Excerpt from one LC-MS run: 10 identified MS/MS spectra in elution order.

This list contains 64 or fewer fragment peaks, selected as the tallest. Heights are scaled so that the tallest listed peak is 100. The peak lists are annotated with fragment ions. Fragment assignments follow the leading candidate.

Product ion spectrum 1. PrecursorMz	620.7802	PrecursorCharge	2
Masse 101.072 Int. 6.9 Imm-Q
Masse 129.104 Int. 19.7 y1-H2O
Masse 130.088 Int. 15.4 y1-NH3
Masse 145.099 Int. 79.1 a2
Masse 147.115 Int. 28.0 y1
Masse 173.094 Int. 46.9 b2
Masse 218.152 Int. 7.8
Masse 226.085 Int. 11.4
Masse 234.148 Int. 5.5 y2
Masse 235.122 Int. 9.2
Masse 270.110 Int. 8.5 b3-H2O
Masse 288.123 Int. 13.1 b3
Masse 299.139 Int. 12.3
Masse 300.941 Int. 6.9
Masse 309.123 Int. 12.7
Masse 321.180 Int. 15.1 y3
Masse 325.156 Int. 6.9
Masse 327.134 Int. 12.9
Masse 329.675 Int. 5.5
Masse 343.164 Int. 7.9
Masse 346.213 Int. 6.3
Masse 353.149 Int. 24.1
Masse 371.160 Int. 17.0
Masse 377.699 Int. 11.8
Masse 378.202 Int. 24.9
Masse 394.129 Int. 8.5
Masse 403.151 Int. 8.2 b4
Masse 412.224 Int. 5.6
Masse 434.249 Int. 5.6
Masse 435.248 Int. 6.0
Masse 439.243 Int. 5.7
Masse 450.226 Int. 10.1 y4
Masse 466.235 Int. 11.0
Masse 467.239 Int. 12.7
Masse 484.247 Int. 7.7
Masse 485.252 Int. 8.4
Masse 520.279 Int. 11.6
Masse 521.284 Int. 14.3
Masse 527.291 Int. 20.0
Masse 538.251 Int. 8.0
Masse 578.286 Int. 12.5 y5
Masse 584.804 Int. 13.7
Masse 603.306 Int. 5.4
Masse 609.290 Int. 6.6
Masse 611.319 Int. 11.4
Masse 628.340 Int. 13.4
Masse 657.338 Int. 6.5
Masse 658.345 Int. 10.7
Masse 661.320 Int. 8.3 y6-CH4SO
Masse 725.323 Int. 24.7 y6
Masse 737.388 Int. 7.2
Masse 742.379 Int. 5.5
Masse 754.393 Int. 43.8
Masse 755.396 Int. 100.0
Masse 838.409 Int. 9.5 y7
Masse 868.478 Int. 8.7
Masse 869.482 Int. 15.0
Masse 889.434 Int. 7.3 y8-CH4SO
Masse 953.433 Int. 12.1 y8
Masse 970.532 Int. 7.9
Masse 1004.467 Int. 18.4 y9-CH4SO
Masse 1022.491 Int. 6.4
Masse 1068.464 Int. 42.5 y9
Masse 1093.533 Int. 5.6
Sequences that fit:
#1 TADDLM(+15.99)QESSK (confidence 0.99)

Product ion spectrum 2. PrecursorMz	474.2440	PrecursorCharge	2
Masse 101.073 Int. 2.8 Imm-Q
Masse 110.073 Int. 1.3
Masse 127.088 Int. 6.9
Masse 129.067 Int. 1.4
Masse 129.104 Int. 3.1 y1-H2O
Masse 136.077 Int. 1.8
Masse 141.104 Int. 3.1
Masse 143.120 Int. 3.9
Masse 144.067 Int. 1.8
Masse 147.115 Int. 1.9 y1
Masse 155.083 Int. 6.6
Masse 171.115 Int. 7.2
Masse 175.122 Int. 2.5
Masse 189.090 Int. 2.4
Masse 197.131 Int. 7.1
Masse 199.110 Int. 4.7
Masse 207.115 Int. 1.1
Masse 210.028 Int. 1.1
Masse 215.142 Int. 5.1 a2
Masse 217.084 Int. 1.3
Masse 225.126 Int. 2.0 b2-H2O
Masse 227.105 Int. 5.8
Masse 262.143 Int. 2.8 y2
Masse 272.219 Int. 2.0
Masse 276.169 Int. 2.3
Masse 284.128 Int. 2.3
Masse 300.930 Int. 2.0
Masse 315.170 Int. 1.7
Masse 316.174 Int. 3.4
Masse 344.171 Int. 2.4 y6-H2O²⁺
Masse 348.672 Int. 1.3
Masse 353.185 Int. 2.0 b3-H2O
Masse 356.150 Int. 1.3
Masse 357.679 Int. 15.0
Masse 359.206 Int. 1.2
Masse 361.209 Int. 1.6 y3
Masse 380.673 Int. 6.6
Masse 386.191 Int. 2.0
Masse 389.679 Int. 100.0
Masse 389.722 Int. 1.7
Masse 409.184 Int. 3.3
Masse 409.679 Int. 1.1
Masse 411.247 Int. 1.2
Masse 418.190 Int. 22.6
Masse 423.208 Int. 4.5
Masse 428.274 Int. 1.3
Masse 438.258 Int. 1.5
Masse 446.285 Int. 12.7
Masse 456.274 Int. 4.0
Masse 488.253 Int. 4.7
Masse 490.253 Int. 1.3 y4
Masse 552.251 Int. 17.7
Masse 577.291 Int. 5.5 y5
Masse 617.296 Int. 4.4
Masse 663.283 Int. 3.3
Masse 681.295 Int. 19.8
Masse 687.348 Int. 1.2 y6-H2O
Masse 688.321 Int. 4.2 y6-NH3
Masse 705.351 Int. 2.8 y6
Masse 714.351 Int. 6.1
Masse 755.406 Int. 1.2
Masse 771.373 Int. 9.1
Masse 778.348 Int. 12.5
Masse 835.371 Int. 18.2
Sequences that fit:
#1 EIQSEVDK (confidence 0.90)
Probable co-eluting peptide: LGPEEM(+15.99)TR [z=2] - 171.115 [b2], 175.122 [y1], 276.169 [y2], 423.208 [y3], 552.251 [y4], 681.295 [y5], 778.348 [y6], 835.371 [y7]

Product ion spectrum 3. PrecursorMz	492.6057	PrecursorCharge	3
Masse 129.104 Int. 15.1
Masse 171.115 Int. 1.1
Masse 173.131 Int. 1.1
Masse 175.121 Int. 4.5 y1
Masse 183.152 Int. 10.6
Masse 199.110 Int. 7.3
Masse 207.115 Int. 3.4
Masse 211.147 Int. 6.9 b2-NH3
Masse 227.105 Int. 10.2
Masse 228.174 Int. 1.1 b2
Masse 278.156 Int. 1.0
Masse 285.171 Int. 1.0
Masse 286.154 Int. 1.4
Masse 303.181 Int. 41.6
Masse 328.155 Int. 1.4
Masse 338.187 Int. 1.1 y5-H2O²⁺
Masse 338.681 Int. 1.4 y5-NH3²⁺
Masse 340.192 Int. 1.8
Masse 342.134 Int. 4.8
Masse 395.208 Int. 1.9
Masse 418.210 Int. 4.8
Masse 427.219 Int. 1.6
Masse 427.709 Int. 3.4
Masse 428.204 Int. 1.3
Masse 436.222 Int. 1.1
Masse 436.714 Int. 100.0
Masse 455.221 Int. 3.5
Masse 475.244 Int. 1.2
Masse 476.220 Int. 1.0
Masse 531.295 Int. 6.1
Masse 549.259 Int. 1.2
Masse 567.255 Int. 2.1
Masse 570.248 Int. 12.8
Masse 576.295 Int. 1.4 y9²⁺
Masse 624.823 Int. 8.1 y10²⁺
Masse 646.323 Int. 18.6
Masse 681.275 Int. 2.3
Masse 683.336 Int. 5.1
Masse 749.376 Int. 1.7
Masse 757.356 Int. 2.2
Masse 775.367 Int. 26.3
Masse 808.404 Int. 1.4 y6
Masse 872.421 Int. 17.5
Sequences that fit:
#1 KVPTEIDQKFDR (confidence 0.90)
Probable co-eluting peptide: LPEDIDQR [z=2] - 303.181 [y2], 340.192 [b3], 418.210 [y3], 455.221 [b4], 531.295 [y4], 646.323 [y5], 683.336 [b6], 775.367 [y6], 872.421 [y7]

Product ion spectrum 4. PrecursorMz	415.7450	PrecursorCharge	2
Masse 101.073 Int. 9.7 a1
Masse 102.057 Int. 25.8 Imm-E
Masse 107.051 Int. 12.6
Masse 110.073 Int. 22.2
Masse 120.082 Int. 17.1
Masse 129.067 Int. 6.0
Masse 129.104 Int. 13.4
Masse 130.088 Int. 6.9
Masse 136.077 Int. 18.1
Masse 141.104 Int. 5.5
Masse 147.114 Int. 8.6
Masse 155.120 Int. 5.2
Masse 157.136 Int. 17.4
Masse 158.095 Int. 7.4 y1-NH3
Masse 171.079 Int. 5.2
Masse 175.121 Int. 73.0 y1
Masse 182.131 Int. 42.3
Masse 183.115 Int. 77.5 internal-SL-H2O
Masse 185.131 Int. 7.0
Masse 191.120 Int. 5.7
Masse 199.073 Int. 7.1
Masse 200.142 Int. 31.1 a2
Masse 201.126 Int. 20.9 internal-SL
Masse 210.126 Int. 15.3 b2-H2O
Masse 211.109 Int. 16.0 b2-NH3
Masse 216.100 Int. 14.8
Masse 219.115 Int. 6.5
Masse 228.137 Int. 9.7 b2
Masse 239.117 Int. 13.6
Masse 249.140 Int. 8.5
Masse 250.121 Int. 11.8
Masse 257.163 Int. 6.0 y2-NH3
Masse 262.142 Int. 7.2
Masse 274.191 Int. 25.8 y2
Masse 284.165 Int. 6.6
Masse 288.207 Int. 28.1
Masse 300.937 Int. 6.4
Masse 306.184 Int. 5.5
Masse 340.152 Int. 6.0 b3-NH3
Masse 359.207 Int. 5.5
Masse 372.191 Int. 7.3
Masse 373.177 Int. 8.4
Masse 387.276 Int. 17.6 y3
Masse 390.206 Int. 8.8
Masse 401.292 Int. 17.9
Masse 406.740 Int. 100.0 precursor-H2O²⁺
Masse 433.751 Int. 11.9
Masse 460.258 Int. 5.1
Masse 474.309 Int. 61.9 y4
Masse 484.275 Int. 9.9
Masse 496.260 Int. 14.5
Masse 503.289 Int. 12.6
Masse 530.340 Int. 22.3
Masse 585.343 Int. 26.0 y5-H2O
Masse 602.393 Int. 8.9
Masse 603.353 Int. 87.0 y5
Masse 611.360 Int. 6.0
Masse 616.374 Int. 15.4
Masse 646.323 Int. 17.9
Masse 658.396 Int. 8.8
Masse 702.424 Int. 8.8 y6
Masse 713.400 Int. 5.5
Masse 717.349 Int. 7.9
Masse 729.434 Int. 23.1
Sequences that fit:
#1 QVESLVR (confidence 0.99)

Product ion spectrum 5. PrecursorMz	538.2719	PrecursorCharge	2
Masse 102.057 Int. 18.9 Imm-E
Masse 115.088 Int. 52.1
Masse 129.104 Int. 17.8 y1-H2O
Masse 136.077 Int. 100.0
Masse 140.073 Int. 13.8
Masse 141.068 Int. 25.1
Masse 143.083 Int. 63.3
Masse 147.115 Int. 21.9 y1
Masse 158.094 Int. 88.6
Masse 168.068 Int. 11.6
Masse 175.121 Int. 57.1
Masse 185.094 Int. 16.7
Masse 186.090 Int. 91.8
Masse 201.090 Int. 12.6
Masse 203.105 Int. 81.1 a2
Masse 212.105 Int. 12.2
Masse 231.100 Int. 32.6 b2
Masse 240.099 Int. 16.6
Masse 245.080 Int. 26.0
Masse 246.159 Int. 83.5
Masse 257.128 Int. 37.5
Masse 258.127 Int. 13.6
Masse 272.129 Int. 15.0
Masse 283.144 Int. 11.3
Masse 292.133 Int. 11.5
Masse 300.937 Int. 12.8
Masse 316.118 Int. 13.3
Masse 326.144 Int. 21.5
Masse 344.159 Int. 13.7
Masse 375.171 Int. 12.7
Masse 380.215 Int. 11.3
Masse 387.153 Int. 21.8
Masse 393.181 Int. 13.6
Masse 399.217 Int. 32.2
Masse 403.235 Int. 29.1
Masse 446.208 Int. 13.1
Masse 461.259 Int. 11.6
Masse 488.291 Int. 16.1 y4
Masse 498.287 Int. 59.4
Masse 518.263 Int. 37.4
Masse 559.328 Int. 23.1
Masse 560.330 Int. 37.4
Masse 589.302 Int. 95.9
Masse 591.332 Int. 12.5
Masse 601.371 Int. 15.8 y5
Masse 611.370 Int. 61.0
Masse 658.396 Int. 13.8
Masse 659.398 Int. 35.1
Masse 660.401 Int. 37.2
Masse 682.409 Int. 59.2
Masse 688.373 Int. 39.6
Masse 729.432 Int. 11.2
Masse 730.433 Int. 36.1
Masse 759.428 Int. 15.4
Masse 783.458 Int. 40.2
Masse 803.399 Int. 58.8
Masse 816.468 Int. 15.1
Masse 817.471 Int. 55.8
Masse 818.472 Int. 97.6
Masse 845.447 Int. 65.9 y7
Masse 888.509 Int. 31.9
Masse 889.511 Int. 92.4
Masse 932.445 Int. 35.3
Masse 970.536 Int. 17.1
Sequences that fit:
#1 TEDELNNIK (confidence 0.90)
Probable co-eluting peptide: NAASAVVVDAR [z=2] - 175.121 [y1], 186.090 [b2], 246.159 [y2], 257.128 [b3], 344.159 [b4], 559.328 [y5], 658.396 [y6], 729.432 [y7], 816.468 [y8]

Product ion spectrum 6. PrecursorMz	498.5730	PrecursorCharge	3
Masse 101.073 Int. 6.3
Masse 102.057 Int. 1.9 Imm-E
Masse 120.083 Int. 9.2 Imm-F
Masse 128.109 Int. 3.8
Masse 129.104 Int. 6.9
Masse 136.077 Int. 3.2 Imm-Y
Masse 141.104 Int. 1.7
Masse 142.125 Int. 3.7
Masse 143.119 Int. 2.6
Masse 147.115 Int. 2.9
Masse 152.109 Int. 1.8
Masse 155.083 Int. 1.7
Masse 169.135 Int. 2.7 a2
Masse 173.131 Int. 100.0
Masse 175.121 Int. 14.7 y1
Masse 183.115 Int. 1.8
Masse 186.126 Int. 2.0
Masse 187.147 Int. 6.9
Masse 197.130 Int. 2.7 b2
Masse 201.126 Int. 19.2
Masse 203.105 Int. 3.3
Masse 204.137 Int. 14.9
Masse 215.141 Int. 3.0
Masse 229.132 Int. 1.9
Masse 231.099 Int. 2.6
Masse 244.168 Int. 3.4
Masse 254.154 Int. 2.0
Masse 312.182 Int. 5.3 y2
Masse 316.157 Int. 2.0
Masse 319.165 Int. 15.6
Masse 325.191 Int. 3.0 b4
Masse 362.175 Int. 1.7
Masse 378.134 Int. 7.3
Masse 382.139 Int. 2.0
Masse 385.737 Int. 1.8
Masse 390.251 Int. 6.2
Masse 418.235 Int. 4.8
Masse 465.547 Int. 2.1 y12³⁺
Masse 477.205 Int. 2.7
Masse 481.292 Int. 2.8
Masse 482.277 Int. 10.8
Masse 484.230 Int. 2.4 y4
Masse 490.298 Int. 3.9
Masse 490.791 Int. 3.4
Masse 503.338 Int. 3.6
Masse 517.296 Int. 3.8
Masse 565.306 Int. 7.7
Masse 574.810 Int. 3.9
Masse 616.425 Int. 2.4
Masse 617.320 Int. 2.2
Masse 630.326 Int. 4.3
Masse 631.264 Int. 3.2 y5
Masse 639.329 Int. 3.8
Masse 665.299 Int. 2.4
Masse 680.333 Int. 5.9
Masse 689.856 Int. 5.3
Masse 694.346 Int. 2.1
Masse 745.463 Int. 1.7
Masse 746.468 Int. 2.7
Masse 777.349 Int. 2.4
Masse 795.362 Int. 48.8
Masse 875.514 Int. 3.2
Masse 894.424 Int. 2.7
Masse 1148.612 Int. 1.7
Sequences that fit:
#1 VPAGEYFVM(+15.99)GDHR (confidence 0.90)
Probable co-eluting peptide: LTEDGTEELISKR [z=3] - 215.141 [b2], 390.251 [y3], 503.338 [y4], 616.425 [y5], 745.463 [y6]

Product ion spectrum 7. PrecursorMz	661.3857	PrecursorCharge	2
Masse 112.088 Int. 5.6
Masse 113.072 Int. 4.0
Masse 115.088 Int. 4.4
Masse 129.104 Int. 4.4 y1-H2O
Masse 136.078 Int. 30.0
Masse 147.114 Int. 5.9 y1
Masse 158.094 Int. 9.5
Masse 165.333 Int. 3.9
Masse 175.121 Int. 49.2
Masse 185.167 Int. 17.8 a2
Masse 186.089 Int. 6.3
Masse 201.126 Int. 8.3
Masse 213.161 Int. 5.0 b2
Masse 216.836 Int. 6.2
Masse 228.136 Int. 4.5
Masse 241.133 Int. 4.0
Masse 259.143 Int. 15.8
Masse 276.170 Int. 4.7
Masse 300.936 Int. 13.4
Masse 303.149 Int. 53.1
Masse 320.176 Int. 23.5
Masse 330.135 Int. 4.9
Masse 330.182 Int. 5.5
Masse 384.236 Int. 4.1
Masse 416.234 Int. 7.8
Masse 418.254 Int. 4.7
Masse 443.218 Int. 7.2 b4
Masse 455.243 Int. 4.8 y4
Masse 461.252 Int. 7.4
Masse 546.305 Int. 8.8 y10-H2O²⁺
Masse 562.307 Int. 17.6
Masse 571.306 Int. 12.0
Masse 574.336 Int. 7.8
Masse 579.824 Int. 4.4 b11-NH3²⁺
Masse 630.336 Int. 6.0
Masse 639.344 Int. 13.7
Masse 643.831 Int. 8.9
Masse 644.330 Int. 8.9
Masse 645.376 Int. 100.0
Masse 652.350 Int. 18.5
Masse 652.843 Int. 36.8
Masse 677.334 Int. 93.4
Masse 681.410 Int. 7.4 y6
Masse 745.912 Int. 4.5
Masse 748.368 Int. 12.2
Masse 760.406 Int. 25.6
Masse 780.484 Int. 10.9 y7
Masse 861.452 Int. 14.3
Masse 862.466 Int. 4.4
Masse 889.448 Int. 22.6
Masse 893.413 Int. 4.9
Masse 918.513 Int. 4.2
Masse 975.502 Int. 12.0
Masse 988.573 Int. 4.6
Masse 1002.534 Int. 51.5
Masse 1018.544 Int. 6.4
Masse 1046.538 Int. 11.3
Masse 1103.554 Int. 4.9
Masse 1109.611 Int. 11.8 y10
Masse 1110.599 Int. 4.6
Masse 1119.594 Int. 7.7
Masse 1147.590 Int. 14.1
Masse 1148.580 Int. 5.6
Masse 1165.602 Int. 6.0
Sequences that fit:
#1 LVDDVVIINHGK (confidence 0.90)
Probable co-eluting peptide: YRIEDALNATR [z=2] - 175.121 [y1], 276.170 [y2], 320.176 [b2], 461.252 [y4], 562.307 [b4], 574.336 [y5], 645.376 [y6], 677.334 [b5], 748.368 [b6], 760.406 [y7], 861.452 [b7], 889.448 [y8], 975.502 [b8], 1002.534 [y9], 1046.538 [b9], 1147.590 [b10]

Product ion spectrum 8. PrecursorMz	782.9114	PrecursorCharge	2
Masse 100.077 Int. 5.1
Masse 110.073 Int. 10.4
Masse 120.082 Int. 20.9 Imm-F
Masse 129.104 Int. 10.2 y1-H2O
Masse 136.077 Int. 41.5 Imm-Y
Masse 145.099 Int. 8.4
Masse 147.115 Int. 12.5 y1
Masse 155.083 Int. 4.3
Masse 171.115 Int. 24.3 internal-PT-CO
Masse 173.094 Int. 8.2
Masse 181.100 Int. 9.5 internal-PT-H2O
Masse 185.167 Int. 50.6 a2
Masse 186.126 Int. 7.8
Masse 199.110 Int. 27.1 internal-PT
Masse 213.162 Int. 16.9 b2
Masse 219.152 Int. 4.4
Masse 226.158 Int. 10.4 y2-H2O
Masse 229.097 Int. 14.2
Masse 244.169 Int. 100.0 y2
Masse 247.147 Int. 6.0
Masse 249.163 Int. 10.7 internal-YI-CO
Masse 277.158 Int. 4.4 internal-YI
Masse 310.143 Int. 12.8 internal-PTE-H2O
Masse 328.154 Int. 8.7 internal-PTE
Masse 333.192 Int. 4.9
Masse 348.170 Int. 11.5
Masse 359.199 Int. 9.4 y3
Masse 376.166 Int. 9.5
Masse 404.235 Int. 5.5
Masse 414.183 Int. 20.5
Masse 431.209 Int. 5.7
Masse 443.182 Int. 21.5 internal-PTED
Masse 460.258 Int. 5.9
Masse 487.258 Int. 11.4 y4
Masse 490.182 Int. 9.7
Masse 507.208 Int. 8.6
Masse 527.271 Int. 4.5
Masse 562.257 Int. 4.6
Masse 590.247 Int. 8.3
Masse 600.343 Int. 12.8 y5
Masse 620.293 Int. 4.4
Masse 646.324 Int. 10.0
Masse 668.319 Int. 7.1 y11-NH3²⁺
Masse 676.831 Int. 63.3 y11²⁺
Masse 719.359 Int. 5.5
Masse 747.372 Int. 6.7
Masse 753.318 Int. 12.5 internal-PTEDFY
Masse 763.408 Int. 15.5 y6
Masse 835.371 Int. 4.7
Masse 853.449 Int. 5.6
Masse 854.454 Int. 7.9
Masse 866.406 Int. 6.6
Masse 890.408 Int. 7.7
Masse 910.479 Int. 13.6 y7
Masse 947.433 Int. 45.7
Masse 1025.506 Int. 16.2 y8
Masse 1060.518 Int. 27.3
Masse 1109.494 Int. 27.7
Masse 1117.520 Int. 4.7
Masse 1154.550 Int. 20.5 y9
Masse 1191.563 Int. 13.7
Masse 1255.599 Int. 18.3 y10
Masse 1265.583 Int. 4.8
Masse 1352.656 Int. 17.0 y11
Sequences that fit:
#1 LVPTEDFYIQDPK (confidence 0.99)

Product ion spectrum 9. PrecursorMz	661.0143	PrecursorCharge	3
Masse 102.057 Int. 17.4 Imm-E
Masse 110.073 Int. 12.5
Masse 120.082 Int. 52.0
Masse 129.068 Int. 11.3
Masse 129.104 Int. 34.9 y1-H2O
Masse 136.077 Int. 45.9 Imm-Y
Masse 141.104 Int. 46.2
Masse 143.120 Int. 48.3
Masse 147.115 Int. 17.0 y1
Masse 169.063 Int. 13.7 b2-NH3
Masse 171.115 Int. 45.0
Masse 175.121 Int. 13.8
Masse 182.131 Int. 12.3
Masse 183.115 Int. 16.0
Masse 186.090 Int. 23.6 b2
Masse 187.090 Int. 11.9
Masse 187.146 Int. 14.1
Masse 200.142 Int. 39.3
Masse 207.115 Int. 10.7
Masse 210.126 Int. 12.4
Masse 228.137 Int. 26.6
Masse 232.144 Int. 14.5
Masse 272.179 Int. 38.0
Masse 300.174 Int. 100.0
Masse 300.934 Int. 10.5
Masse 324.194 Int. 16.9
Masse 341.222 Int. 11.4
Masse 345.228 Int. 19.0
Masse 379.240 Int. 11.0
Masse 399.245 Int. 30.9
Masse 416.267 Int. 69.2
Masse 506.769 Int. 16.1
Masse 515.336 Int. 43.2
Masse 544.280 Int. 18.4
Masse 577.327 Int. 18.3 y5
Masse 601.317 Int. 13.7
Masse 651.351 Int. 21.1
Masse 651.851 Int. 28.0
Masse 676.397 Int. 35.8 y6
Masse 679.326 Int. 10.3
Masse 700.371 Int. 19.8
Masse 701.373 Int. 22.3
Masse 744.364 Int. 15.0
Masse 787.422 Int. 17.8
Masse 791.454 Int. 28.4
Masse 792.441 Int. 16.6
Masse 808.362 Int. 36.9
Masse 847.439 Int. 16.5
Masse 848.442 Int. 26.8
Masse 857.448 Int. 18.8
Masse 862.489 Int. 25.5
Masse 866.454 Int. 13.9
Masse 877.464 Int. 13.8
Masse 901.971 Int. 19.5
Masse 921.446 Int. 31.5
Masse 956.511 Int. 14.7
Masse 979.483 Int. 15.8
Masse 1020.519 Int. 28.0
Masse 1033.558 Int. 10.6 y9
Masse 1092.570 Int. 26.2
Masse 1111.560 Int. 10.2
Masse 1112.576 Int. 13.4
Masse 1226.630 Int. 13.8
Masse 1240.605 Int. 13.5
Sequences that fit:
#1 GQYTKQELDEIVETSLK (confidence 0.90)

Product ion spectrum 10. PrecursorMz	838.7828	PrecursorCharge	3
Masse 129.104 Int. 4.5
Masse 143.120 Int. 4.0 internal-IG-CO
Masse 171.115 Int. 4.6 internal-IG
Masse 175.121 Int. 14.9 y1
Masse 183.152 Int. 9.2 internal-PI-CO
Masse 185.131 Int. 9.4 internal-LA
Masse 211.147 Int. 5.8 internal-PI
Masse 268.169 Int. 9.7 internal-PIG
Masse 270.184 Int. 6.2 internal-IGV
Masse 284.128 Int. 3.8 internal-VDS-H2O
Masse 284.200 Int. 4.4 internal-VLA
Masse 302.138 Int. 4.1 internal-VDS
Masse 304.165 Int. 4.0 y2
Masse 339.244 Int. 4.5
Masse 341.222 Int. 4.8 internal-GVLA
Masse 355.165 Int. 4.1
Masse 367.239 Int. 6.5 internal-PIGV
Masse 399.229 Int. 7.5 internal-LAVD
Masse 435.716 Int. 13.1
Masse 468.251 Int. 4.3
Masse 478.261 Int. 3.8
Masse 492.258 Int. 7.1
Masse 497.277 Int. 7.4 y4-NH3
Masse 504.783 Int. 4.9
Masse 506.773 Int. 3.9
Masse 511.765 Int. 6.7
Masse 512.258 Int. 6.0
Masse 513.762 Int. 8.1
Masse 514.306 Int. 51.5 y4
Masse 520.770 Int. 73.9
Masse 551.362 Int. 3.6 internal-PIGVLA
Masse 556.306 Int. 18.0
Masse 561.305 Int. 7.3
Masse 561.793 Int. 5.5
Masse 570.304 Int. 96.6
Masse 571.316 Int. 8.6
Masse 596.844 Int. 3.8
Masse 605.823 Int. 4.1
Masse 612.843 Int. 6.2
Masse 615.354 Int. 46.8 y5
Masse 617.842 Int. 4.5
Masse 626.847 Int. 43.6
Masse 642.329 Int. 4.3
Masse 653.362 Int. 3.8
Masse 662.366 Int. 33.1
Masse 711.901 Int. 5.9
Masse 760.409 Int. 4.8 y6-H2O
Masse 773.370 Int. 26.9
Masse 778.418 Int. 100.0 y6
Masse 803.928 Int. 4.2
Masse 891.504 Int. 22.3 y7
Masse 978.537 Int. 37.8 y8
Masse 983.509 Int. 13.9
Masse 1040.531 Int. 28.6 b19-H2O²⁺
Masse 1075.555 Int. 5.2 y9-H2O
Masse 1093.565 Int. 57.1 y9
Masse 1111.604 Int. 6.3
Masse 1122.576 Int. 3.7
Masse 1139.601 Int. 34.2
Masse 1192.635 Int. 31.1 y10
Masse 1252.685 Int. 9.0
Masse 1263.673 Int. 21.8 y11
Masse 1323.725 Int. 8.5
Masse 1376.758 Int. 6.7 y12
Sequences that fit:
#1 (-17.03)-QLRDEM(+15.99)PIGVLAVDSIYTPIER (confidence 0.99)

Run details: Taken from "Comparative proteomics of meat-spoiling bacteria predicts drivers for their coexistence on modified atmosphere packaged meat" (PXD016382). Sample details: material: bacterial cells; medium: meat simulation medium; time: exponential growth phase. The protein sample was treated with trypsin for digestion. Precursors were fragmented using HCD; instrument: Q Exactive HF-X.